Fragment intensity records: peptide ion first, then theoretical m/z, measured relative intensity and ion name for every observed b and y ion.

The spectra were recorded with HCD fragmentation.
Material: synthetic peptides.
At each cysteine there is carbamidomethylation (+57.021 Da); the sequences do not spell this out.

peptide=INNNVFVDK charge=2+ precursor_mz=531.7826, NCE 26
147.11 11 y1+
228.13 43 b2+
262.14 37 y2+
342.18 6 b3+
361.21 22 y3+
418.22 3 y7++
456.22 7 b4+
475.24 18 y8++
508.28 57 y4+
555.29 7 b5+
607.34 22 y5+
702.36 2 b6+
721.39 23 y6+
801.43 3 b7+
835.43 100 y7+
916.45 3 b8+
949.47 97 y8+

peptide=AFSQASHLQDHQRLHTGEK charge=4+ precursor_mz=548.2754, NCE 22
147.11 1 y1+
219.11 9 b2+
306.14 1 b3+
434.20 1 b4+
505.24 1 b5+
533.61 1 y13+++
543.25 5 b10++
553.30 3 y9++
562.62 3 y14+++
586.29 6 b15+++
586.30 6 y15+++
628.99 5 y16+++
658.00 100 y17+++
674.84 1 y11++
682.00 1 b18+++
707.02 8 y18+++
731.38 1 y12++
799.91 1 y13++
843.43 1 y14++
878.93 1 b15++
878.95 1 y15++
1085.50 1 b10+

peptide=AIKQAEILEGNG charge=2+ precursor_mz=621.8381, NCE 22
185.13 16 b2+
190.08 27 y2+
247.10 48 y3+
313.22 7 b3+
376.15 62 y4+
377.73 4 b7++
434.27 11 b8++
441.28 11 b4+
489.23 87 y5+
498.79 32 b9++
512.32 23 b5+
527.30 18 b10++
529.78 5 y10++
584.32 41 b11++
586.32 3 y11++
602.31 34 y6+
641.36 46 b6+
731.36 14 y7+
754.45 100 b7+
802.39 4 y8+
867.53 83 b8+
930.45 10 y9+
996.57 68 b9+
1053.59 28 b10+
1058.55 27 y10+

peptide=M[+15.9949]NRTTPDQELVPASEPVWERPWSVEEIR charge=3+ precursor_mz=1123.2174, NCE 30
175.12 25 y1+
418.19 5 b3+
480.71 5 b8++
545.24 28 b9++
586.31 100 y9++
601.78 15 b10++
620.28 9 b5+
650.84 11 y10++
743.88 12 y11++
832.36 39 b7+
841.94 96 y13++
906.46 8 y14++
941.45 4 b17++
949.97 5 y15++
1034.02 41 y17++
1083.55 8 y18++
1089.46 13 b9+
1140.09 13 y19++
1171.62 22 y9+
1202.55 11 b10+
1268.65 33 y21++
1300.66 6 y10+
1301.62 49 b11+
1374.69 13 y23++
1425.21 6 y24++
1469.71 7 b13+
1486.74 5 y11+
1685.78 9 b15+

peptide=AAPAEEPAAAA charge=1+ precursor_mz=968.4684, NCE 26
143.08 1 b2+
161.09 1 y2+
232.13 3 y3+
240.13 12 b3+
303.17 1 y4+
311.17 19 b4+
400.22 100 y5+
440.21 12 b5+
529.26 10 y6+
569.26 37 b6+
658.30 2 y7+
666.31 21 b7+
737.35 33 b8+
808.38 43 b9+
826.39 58 y9+
879.42 29 b10+
897.43 1 y10+

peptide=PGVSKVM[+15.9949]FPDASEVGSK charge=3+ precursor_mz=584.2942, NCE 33
147.11 45 y1+
155.08 58 b2+
234.14 17 y2+
254.15 17 b3+
291.17 24 y3+
358.19 20 b7++
390.23 31 y4+
431.73 11 b8++
445.22 47 y9++
518.75 11 y10++
519.28 12 y5+
537.77 8 b10++
606.31 18 y6+
677.35 41 y7+
681.32 10 b13++
705.85 18 y13++
715.38 17 b7+
749.37 29 y14++
792.37 36 y8+
798.90 16 y15++
827.41 65 y16++
862.45 11 b8+
889.43 100 y9+
1036.49 23 y10+
1183.53 12 y11+

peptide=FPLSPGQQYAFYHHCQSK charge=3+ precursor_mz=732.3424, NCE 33
147.11 8 y1+
234.14 8 y2+
245.13 32 b2+
358.21 11 b3+
362.20 4 y3+
398.68 2 y6++
445.24 21 b4+
480.21 2 y7++
522.23 24 y4+
553.75 2 y8++
589.26 2 y9++
599.32 5 b6+
659.29 37 y5+
670.80 4 y10++
727.38 2 b7+
796.35 24 y6+
798.85 2 y12++
827.36 21 y13++
855.44 4 b8+
875.89 100 y14++
919.41 50 y15++
959.42 18 y7+
975.95 12 y16++
1018.50 2 b9+
1024.48 2 y17++
1106.48 19 y8+
1177.52 19 y9+
1340.58 11 y10+
1468.64 2 y11+

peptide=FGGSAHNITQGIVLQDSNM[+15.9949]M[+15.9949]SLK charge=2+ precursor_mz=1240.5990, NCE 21
557.25 41 b6+
671.29 23 b7+
784.37 65 b8+
842.37 74 y7+
885.42 28 b9+
957.40 37 y8+
1013.48 51 b10+
1031.01 54 y18++
1066.53 14 y19++
1070.50 19 b11+
1085.46 45 y9+
1138.55 49 y21++
1167.55 51 b22++
1183.59 100 b12+
1198.54 97 y10+
1282.65 85 b13+
1297.61 69 y11+
1395.74 43 b14+
1467.72 22 y13+
1523.80 28 b15+
1595.78 25 y14+
1638.82 70 b16+
1696.82 51 y15+
1923.95 20 y17+

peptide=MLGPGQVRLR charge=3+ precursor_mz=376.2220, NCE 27
175.12 5 y1+
245.13 4 b2+
288.20 1 y2+
302.15 1 b3+
364.73 2 y6++
413.26 12 y7++
441.77 100 y8++
498.31 43 y9++
543.37 1 y4+
728.45 1 y6+

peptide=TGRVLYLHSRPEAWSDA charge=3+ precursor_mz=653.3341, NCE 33
159.08 6 b2+
205.08 53 y2+
292.11 16 y3+
315.18 7 b3+
345.70 1 b6++
414.25 3 b4+
470.77 10 b8++
478.19 3 y4+
514.29 3 b9++
527.33 8 b5+
578.26 3 y10++
592.34 20 b10++
640.86 2 b11++
690.39 23 b6+
705.39 64 b12++
740.90 100 b13++
803.48 34 b7+
833.94 56 b14++
877.46 26 b15++
931.43 3 y8+
934.97 38 b16++
940.54 3 b8+
1018.46 13 y9+
1027.57 1 b9+
1155.52 5 y10+

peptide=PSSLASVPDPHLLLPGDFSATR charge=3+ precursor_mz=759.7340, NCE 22
175.12 1 y1+
185.09 2 b2+
272.12 2 b3+
385.21 3 b4+
425.71 1 y8++
456.25 6 b5+
543.28 2 b6+
544.77 3 b11++
581.30 2 y5+
601.31 4 b12++
642.35 8 b7+
657.86 7 b13++
663.86 1 y12++
712.39 100 y13++
714.40 19 b14++
818.43 15 y15++
850.41 16 y8+
854.43 30 b9+
867.96 3 y16++
911.48 8 y17++
947.00 6 y18++
963.49 3 y9+
1003.54 1 y19++
1047.05 3 y20++
1076.57 3 y10+
1090.57 1 y21++
1189.66 1 y11+

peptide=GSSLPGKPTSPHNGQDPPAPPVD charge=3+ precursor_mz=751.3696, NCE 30
232.09 1 b3+
330.17 17 y3+
345.18 1 b4+
427.22 100 y4+
498.26 1 y5+
692.36 5 y7+
723.36 3 b15++
780.87 25 b16++
829.40 11 b17++
877.93 4 b18++
913.45 50 b19++
954.47 1 y19++
961.97 3 b20++
1560.74 7 b16+

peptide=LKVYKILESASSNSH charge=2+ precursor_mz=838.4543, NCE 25
156.08 70 y1+
242.19 49 b2+
243.11 30 y2+
341.25 33 b3+
357.15 15 y3+
444.18 25 y4+
504.32 31 b4+
531.22 38 y5+
602.25 27 y6+
632.41 41 b5+
660.38 6 b12++
668.33 19 y12++
689.28 71 y7+
717.86 63 y13++
745.50 58 b6+
760.92 12 b14++
781.91 22 y14++
818.33 62 y8+
858.58 49 b7+
931.41 100 y9+
987.62 51 b8+
1044.50 91 y10+
1074.66 12 b9+
1145.69 20 b10+
1172.59 45 y11+
1232.72 12 b11+
1319.76 8 b12+
1335.65 52 y12+
1433.80 15 b13+
1434.72 35 y13+
1520.83 35 b14+